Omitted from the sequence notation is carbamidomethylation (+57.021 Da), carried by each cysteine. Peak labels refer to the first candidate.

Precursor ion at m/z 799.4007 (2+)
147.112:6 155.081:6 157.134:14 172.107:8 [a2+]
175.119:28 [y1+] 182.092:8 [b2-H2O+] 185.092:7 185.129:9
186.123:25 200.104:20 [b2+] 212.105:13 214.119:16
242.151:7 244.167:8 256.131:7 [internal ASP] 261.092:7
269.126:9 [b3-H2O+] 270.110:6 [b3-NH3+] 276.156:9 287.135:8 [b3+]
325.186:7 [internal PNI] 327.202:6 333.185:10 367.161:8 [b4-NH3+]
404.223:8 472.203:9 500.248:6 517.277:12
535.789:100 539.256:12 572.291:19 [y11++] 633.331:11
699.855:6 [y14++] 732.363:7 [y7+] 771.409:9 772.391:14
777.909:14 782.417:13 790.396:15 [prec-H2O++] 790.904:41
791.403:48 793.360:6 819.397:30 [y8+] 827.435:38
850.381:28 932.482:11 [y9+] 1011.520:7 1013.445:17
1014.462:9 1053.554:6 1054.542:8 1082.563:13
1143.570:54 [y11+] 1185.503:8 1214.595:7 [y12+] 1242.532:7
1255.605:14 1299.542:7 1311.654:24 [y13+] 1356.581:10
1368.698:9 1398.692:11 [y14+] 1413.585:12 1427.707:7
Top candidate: QASPAPNISSGSQTPR
Certainty: high
Calculated mass: 1596.7856 Da; Precursor mass error: +0.8 ppm; Intensity explained: 31%; Backbone bonds with an ion: 8 of 15; Taxon: Bos taurus; Observed mass: 1596.787 Da; Residues whose order the peaks leave open: Q1-A2, P6-N7, S10-P15

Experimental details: Sample organism: Bos taurus. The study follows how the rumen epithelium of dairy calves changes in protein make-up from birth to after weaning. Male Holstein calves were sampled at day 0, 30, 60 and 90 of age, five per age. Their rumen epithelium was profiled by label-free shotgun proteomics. Recorded for this sample: strain: Holstein; material: rumen epithelium. The enzyme used for digestion was trypsin. The mass spectrometer used was Q Exactive HF, with HCD as the fragmentation method.